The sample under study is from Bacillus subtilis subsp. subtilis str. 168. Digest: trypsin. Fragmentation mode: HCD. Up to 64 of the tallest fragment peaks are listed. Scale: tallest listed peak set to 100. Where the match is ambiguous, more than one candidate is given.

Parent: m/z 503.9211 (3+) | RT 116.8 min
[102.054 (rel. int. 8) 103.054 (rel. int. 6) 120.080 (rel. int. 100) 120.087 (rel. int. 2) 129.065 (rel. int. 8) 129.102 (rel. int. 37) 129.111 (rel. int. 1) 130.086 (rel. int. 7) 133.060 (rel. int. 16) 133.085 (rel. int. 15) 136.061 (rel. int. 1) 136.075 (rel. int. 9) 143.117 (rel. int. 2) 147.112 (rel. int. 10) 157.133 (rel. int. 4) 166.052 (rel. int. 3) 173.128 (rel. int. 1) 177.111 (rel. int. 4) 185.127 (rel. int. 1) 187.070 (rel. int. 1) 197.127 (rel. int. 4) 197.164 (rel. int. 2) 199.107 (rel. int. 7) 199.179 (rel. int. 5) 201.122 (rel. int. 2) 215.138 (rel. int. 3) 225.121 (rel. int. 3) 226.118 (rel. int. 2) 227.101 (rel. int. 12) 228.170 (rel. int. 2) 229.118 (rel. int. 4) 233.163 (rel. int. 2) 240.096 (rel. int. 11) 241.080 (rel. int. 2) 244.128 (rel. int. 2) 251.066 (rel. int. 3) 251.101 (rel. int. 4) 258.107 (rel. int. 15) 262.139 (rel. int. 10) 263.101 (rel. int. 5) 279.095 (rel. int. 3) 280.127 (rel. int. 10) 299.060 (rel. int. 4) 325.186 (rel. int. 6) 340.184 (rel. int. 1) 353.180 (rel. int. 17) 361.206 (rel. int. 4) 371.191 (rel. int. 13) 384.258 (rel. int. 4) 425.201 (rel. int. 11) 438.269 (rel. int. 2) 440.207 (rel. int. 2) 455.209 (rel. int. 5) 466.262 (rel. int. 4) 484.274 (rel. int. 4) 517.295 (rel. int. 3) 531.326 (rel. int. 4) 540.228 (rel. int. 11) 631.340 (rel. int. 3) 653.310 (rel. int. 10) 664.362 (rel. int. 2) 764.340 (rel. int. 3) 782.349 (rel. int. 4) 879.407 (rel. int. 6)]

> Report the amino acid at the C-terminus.
Lysine (K)

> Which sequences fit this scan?
#1 EQLIFPEIDYDK [99%]

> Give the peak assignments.
102.054 is a1 | 120.080 is immonium F | 129.102 is y1-H2O | 130.086 is y1-NH3 | 136.075 is immonium Y | 147.112 is y1 | 199.107 is internal PE-CO | 201.122 is internal ID-CO | 227.101 is internal PE | 229.118 is internal ID | 240.096 is b2-H2O | 241.080 is b2-NH3 | 244.128 is y2-H2O | 251.101 is internal DY-CO | 258.107 is b2 | 262.139 is y2 | 279.095 is internal DY | 340.184 is internal PEI | 353.180 is b3-H2O | 371.191 is b3 | 425.201 is y3 | 440.207 is y7(2+) | 455.209 is internal PEID | 466.262 is b4-H2O | 484.274 is b4 | 540.228 is y4 | 631.340 is b5 | 653.310 is y5 | 764.340 is y6-H2O | 782.349 is y6 | 879.407 is y7

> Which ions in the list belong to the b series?
b2, b3, b4 and b5.

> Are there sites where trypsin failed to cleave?
None present.

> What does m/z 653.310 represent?
You are looking at y5 at m/z 653.310, which corresponds to the last 5 residues (IDYDK), charge 1+.

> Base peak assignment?
Ion: immonium F. m/z: 120.080. Corresponds to the immonium ion of phenylalanine.